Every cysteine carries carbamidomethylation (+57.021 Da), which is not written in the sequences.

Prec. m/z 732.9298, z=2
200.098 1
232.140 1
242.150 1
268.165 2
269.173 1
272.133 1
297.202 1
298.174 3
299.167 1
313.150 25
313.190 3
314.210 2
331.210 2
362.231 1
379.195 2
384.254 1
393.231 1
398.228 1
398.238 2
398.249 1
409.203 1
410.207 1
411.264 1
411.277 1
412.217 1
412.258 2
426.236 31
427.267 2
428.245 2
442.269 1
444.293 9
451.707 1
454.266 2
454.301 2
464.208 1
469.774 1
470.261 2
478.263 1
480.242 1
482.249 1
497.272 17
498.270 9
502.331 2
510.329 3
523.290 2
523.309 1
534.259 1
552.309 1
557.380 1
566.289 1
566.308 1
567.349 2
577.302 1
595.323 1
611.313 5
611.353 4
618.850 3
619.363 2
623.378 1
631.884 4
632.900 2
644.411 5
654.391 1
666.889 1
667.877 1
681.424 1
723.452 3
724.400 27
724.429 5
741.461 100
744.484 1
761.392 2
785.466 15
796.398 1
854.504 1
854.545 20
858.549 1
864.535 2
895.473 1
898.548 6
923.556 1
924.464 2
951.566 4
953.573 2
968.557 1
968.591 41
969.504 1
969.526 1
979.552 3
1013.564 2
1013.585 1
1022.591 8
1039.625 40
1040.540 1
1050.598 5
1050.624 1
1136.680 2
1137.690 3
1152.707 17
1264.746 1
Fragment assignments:
232.140  y2 +GR
331.210  y3 +V
444.293  y4 +L
557.380  y5 +L
644.411  y6 +S
741.461  y7 +P
854.545  y8 +L
968.591  y9 +N
1039.625  y10 +A
1152.707  y11 +I
313.150  b3 +[Acetyl]-AAQ
426.236  b4 +I
497.272  b5 +A
611.313  b6 +N
724.400  b7 +L
427.267  y4-NH3
723.452  y7-H2O
362.231  y7-H2O(2+)
951.566  y9-NH3
1022.591  y10-NH3
631.884  y12-H2O(2+)
409.203  b4-NH3
480.242  b5-NH3
398.238  a4
242.150  QI internal
298.174  LPS internal
313.190  AQI internal
314.210  SLL internal
412.217  NLPS internal
412.258  IANL internal
510.329  PSLLV internal
567.349  PSLLVG internal
Interpretation: [Acetyl]-AAQIANLPSLLVGR - very strong
Modified residues: acetylation on the N-terminus
Formula: C65H113N19O19
Theoretical neutral mass: 1463.8460 Da
Precursor mass error: -0.7 ppm
Share of listed intensity explained: 74%
Bonds covered: 10 of 13
Precursor neutral mass: 1463.845 Da

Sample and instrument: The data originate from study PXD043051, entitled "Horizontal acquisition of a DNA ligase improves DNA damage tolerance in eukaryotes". The sample comes from Adineta vaga. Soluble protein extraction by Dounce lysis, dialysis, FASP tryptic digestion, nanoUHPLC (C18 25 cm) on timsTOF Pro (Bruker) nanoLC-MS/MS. Recorded for this sample: material: whole animal soluble protein extract. Digestion: trypsin. Acquisition instrument: timsTOF Pro.